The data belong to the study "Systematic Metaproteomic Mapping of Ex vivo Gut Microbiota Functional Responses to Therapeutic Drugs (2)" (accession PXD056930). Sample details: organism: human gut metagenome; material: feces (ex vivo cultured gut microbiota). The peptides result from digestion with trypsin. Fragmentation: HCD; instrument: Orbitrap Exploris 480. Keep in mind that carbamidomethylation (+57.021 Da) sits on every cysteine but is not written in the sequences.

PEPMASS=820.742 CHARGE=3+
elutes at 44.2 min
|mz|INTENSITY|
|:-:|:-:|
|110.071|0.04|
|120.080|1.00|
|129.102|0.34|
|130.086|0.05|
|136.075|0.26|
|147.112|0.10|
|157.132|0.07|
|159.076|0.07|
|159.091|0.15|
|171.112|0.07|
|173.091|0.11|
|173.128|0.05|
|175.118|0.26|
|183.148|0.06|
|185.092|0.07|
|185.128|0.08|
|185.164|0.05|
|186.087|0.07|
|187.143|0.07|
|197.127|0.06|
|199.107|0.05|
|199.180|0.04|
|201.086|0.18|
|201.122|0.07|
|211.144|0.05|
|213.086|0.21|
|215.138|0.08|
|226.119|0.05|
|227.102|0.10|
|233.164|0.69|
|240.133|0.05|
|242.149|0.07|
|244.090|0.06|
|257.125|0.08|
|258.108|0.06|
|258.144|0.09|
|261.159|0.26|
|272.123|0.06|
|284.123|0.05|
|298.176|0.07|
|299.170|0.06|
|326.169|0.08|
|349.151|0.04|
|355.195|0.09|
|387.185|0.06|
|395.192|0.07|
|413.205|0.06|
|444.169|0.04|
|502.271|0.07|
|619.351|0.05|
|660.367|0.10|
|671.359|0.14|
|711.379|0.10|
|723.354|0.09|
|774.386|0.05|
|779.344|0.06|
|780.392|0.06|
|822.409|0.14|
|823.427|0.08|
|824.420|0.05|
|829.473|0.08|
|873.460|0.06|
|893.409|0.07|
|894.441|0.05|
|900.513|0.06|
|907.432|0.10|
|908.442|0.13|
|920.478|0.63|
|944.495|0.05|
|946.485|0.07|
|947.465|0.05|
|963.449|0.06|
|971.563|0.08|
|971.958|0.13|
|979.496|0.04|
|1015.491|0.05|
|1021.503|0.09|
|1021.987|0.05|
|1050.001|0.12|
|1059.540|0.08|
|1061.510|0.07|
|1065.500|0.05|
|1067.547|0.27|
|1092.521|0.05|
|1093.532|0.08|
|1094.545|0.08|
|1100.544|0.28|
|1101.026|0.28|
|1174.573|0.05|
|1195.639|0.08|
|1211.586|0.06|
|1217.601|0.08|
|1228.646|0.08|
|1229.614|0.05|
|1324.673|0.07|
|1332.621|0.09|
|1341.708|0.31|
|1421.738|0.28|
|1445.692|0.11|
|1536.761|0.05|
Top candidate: FLTGVEYNDPEKFPYSAVIDR (high)
Mods: none; Chemical formula: C114H166N26O35; Neutral mass: 2459.204 Da
Marked peaks:
ion	m/z
imm(F)	120.080
imm(Y)	136.075
internal TG	159.076
internal AV	171.112
y1	175.118
internal DP-CO	185.092
internal LT-CO	187.143
internal LT-H2O	197.127
internal PE-CO	199.107
internal DP	213.086
internal LT	215.138
internal PE	227.102
a2	233.164
internal EK-H2O	240.133
internal EK	258.144
b2	261.159
internal PEK	355.195
internal TGVE	387.185
y6	660.367
y12 2+	711.379
y7	823.427
y15 2+	907.432
y8	920.478
y16-NH3 2+	963.449
y16 2+	971.958
y17 2+	1021.503
y18 2+	1050.001
y9	1067.547
y10	1195.639
y11	1324.673
y12	1421.738
y13	1536.761